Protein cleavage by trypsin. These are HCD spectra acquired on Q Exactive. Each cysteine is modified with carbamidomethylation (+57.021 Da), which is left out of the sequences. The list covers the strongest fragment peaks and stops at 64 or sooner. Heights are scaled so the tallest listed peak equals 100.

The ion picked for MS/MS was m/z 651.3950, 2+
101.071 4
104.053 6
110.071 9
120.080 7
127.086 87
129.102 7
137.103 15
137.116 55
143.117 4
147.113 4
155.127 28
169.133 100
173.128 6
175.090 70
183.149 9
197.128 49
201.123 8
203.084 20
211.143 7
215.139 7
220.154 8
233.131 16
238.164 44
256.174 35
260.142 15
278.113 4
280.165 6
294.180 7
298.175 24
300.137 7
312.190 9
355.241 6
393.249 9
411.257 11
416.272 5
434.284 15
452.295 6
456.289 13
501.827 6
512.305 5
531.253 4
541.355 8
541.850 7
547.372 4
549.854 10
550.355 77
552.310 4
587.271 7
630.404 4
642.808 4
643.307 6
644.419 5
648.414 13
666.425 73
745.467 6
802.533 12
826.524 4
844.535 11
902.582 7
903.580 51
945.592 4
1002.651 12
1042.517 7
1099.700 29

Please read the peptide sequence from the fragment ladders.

Taking the precursor at m/z 651.3950 with its charge of 2+, we get a neutral mass of 1300.775 Da.

y ions in order from the C-terminus, measured from water plus a proton (19.018):
y1 155.127: +136.109 = K(+8.01)
y2 256.174: +101.047 = T
y3 355.241: +99.067 = V
y4 456.289: +101.048 = T
y6 666.425: +210.136 = possibly L/I + P
y7 802.533: +136.108 = K(+8.01)
y8 903.580: +101.047 = T
y9 1002.651: +99.071 = V
y10 1099.700: +97.049 = P
Difference between MH+ and the last y ion: 202.08 = possibly A + M, or T + T

In the b series, reading runs from the N-terminus and begins at a proton (1.007):
b2 203.084: +202.077 = possibly A + M, or D + S, or T + T
b3 300.137: +97.053 = P

That gives [202.077 Da]PVTK(+8)[210.136 Da]TVTK(+8); these steps do not settle the rest.

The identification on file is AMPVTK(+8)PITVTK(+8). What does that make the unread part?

The gap of 202.077 is AM, calculated 202.078.
The gap of 210.136 is PI, calculated 210.137.
Peptide mass: 1300.776 Da (calculated).

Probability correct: 0.99
Assigned peaks:
* 169.13 = int(PV-CO)
* 550.36 = y10 2+
* 666.43 = y6
* 175.09 = a2
* 137.12 = y1-H2O
* 903.58 = y8
* 197.13 = int(PV)
* 238.16 = y2-H2O
* 256.17 = y2
* 1099.70 = y10
* 155.13 = y1
* 298.18 = int(PVT)
* 203.08 = b2
* 434.28 = int(PVTK(+8))
* 648.41 = y6-H2O
* 456.29 = y4
* 1002.65 = y9
* 802.53 = y7
* 411.26 = int(PITV)
* 312.19 = int(PIT)
* 183.15 = int(PI-CO)
* 201.12 = int(VT)
* 211.14 = int(PI)
* 300.14 = b3
* 294.18 = int(PIT-H2O)
* 215.14 = int(IT)
* 355.24 = y3
* 280.17 = int(PVT-H2O)
* 501.83 = y9 2+
* 452.30 = y8 2+
* 173.13 = int(VT-CO)
* 104.05 = Imm-M
* 512.31 = int(PITVT)
* 644.42 = int(PVTK(+8)PI)